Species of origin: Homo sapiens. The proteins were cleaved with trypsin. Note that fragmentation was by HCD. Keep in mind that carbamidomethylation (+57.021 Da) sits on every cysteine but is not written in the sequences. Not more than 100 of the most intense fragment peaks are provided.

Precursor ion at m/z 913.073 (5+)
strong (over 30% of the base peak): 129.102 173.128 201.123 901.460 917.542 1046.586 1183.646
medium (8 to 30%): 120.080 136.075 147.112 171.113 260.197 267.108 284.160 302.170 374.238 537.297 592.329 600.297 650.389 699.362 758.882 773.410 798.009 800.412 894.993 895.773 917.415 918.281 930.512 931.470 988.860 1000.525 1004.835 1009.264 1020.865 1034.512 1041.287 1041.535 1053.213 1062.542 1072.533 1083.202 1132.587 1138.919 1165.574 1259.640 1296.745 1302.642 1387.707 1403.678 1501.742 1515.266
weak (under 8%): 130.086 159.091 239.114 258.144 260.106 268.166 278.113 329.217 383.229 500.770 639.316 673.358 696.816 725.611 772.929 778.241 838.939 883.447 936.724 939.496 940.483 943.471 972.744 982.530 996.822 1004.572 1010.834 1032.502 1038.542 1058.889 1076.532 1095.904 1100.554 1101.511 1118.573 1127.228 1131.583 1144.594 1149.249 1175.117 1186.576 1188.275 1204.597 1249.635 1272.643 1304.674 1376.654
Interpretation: TVTVKEDQVMQQNPPKFDKIEDMAMLTFLHEPAVLYNLK (high)
Modified residues: none; Elemental formula: C205H326N50O61S3; Cleavages seen: 21 of 38; Protein match: Myosin-7 (MYH7, P12883); Residues: 68-106; Organism: Homo sapiens; Order taken from the database: T1-V2, V4-D7, P14-M23, M25-L26, T27-F28, P32-V34
Fragment annotation:
- y(1), 147.11
- y(2), 260.20
- y(3), 374.24
- y(4), 537.30
- y(5), 650.39
- y(8), 917.54
- y(9), 1046.59
- y(10), 1183.65
- y(10) 2+, 592.33
- y(11), 1296.75
- y(13) 2+, 772.93
- y(15) 2+, 894.99
- y(16) 2+, 930.51
- y(26) 3+, 1020.87
- y(27) 3+, 1058.89
- b(2), 201.12
- b(3), 302.17
- b(7), 773.41
- b(8), 901.46
- b(9), 1000.53
- b(9) 2+, 500.77
- b(10), 1131.58
- b(11), 1259.64
- b(12), 1387.71
- b(13), 1501.74
- b(34) 3+, 1304.67
- y(1)-H2O, 129.10
- y(1)-NH3, 130.09
- b(3)-H2O, 284.16
- b(4)-H2O, 383.23
- b(8)-H2O, 883.45
- b(9)-H2O, 982.53
- b(18)-H2O 2+, 1034.51
- a(2), 173.13
- internal-AV, 171.11
- internal-HE-CO, 239.11
- internal-KE, 258.14
- internal-MQ, 260.11
- internal-HE, 267.11
- internal-PAV, 268.17
- internal-YN, 278.11
- internal-TVK, 329.22
- imm F, 120.08
- imm Y, 136.08